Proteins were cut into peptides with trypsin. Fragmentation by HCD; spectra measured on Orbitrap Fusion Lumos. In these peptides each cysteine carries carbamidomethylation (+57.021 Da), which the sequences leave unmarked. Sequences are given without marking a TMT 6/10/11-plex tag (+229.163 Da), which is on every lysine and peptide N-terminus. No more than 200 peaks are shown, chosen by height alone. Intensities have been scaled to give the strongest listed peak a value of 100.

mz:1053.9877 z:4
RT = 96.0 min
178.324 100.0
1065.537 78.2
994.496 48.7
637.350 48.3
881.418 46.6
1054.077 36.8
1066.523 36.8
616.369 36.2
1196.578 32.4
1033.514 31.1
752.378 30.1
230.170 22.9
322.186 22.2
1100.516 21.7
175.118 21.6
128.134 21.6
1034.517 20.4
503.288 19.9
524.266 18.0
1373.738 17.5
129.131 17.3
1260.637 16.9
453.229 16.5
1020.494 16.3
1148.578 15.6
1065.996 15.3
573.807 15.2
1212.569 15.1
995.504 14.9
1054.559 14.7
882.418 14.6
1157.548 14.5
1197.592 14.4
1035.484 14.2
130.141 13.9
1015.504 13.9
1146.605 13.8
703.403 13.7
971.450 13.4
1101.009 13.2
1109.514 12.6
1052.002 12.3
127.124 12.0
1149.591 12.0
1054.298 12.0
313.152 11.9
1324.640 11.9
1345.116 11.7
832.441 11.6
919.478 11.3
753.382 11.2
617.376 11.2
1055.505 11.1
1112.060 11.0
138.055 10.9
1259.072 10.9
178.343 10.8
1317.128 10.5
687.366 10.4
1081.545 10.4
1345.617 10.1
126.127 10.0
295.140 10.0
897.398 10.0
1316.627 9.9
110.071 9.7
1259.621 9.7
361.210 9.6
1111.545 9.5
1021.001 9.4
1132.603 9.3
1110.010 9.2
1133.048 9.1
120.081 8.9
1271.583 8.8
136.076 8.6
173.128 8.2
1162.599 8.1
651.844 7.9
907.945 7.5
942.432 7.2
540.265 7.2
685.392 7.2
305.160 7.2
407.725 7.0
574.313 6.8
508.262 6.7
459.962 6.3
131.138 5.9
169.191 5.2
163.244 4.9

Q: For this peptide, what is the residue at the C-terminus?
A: R = arginine.

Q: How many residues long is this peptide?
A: It has 37 residues.

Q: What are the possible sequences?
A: MAAISESNINLCGSHCGVSIGEDGPSQM[+15.9949]ALEDLAMFR
Confidence: very likely
Runners-up: nothing close

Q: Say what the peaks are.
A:
ion	m/z
y1	175.118
y2	322.186
y3	453.229
y4	524.266
y5	637.350
y6	752.378
y7	881.418
y8	994.496
y9	1065.537
y10	1212.569
b1	361.210
b3	503.288
b4	616.369
b5	703.403
b6	832.441
b7	919.478
b8	1033.514
b9	1146.605
b10	1260.637
b11	1373.738
b15 2+	907.945
b18 2+	1065.996
b19 2+	1109.514
b22 2+	1259.072
b23 2+	1316.627
b24 2+	1345.116
y2-NH3	305.160
y10-CH4SO	1148.578
b5-H2O	685.392
b8-H2O	1015.504
b19-H2O 2+	1100.516
b20-NH3 2+	1157.548
PSQ-H2O internal	295.140
PSQ internal	313.152
imm. H	110.071
imm. F	120.081
whole tag	230.170
tag reporter	126.127
tag reporter	127.124
tag reporter	128.134
tag reporter	129.131
tag reporter	130.141
tag reporter	131.138
b4 isotope	617.376
y6 isotope	753.382
y7 isotope	882.418
y8 isotope	995.504
b8 isotope	1034.517
b19-H2O 2+ isotope	1101.009
b19 2+ isotope	1110.010
y10-CH4SO isotope	1149.591
b23 2+ isotope	1317.128
b24 2+ isotope	1345.617